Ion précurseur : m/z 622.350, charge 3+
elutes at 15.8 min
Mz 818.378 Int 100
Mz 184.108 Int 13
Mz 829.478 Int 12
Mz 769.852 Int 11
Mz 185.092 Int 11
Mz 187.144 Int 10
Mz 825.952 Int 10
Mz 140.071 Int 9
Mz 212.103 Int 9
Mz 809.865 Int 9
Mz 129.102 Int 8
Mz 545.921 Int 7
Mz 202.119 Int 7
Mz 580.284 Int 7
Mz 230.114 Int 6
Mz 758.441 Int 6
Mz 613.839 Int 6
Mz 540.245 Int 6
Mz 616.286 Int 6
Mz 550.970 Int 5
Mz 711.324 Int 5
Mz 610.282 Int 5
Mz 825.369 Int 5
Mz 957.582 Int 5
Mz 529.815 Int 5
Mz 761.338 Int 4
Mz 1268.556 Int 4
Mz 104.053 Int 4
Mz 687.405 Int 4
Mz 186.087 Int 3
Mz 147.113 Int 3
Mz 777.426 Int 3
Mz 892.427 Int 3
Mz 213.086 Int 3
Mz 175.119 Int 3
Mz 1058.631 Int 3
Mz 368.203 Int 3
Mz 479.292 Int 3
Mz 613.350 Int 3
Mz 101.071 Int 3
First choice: TIPSDIDYKHVHALKK
Certainty: possible, 60%
Observed mass: 1864.028 Da
Peak labels:
Mz 818.378 Int 100 "unassigned"
Mz 184.108 Int 13 "unassigned"
Mz 829.478 Int 12 "unassigned"
Mz 769.852 Int 11 "unassigned"
Mz 185.092 Int 11 "unassigned"
Mz 187.144 Int 10 "a2"
Mz 825.952 Int 10 "y14^2"
Mz 140.071 Int 9 "unassigned"
Mz 212.103 Int 9 "unassigned"
Mz 809.865 Int 9 "unassigned"
Mz 129.102 Int 8 "y1-H2O"
Mz 545.921 Int 7 "unassigned"
Mz 202.119 Int 7 "unassigned"
Mz 580.284 Int 7 "unassigned"
Mz 230.114 Int 6 "unassigned"
Mz 758.441 Int 6 "unassigned"
Mz 613.839 Int 6 "unassigned"
Mz 540.245 Int 6 "unassigned"
Mz 616.286 Int 6 "unassigned"
Mz 550.970 Int 5 "y14^3"
Mz 711.324 Int 5 "unassigned"
Mz 610.282 Int 5 "unassigned"
Mz 825.369 Int 5 "unassigned"
Mz 957.582 Int 5 "unassigned"
Mz 529.815 Int 5 "unassigned"
Mz 761.338 Int 4 "unassigned"
Mz 1268.556 Int 4 "unassigned"
Mz 104.053 Int 4 "unassigned"
Mz 687.405 Int 4 "unassigned"
Mz 186.087 Int 3 "unassigned"
Mz 147.113 Int 3 "y1"
Mz 777.426 Int 3 "y13^2"
Mz 892.427 Int 3 "unassigned"
Mz 213.086 Int 3 "unassigned"
Mz 175.119 Int 3 "unassigned"
Mz 1058.631 Int 3 "unassigned"
Mz 368.203 Int 3 "unassigned"
Mz 479.292 Int 3 "unassigned"
Mz 613.350 Int 3 "unassigned"
Mz 101.071 Int 3 "unassigned"
Probable second peptide in the scan: QTPGGRPTNMNMNQYR, charge 3, m/z 622.29; its peaks: 175.119 = y1, 230.114 = b2, 580.284 = y4, 711.324 = y5, 825.369 = y6, 1268.556 = y10

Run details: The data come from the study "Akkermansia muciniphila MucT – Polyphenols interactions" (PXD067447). Taxon: Akkermansia muciniphila ATCC BAA-835. Recorded for this sample: strain: MucT (ATCC BAA-835); material: cells; medium: basal medium; treatment: vehicle control; time: 21 h. Cleaved with trypsin. The peptide ions were fragmented by HCD; the mass spectrometer was Orbitrap Exploris 480.